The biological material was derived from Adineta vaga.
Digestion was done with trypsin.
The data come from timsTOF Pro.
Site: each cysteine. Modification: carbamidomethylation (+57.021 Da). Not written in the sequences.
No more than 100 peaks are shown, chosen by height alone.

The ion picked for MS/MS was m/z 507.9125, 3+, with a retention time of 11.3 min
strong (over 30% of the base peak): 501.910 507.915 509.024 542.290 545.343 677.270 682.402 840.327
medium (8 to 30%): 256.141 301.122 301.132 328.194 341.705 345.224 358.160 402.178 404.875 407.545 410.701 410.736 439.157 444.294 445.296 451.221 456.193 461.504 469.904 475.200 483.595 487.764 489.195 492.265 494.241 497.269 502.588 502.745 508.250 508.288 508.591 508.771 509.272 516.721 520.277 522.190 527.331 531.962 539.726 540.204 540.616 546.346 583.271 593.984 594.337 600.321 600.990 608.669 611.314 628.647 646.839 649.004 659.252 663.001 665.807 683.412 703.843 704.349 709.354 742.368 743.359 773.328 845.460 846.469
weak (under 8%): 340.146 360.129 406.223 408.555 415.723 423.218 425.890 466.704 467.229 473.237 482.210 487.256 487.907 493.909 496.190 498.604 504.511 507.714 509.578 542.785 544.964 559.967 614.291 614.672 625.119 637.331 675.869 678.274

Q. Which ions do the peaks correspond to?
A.
545.343 → y5
507.915 → p+++
682.402 → y6
501.910 → p-H2O+++
542.290 → y9++
677.270 → b6
840.327 → b7
508.250 → p+++ iso1
444.294 → y4
845.460 → y7
546.346 → y5 iso1
659.252 → b6-H2O
527.331 → y5-H2O
341.705 → y6++
345.224 → y3
540.204 → b5
489.195 → b8++
439.157 → b4
328.194 → y3-NH3
703.843 → y12++
539.726 → b9++
407.545 → y10+++
522.190 → b5-H2O
445.296 → y4 iso1
683.412 → y6 iso1
846.469 → y7 iso1
402.178 → internal THY
704.349 → y12++ iso1
301.132 → internal HY
637.331 → y11-H2O++
678.274 → b6 iso1

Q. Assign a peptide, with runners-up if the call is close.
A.
* DDAHTHYHTVIGR [99%]